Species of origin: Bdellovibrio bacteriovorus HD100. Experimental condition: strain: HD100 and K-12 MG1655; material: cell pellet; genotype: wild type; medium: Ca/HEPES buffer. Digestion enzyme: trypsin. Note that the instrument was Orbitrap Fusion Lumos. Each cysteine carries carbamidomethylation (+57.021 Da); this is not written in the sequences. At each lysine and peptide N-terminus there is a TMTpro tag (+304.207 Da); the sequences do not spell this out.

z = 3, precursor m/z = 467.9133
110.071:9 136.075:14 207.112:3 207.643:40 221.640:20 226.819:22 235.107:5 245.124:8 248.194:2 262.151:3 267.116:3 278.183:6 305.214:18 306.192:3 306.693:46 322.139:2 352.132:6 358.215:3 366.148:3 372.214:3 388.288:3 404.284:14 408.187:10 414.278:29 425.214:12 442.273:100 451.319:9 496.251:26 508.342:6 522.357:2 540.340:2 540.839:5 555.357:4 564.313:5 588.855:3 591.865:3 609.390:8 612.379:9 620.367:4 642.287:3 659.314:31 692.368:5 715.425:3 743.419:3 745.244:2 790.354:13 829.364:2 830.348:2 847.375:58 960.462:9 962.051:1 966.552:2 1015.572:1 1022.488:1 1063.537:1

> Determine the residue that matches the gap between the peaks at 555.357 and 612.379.
The interval measures 57.022 and matches glycine (G), residue mass 57.021.

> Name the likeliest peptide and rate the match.
HIGMYAYSR
Match confidence: 99%

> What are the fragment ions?
b1 442.27
y7 847.38
b3^2+ 306.69
y5 659.31
a1 414.28
y4 496.25
b1^2+ 221.64
tag ion 305.21
immonium Y 136.08
y6 790.35
y3 425.21
y3-NH3 408.19
b3 612.38
y8 960.46
immonium H 110.07
y2-NH3 245.12
b2^2+ 278.18
int. GMY 352.13
int. YA 235.11
b2 555.36
int. MYA 366.15
y2 262.15
int. YA-CO 207.11
b4^2+ 372.21
y5-NH3 642.29
a4 715.43
b4 743.42
y7-H2O 829.36
int. AYS 322.14
y7-NH3 830.35

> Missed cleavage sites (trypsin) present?
Zero.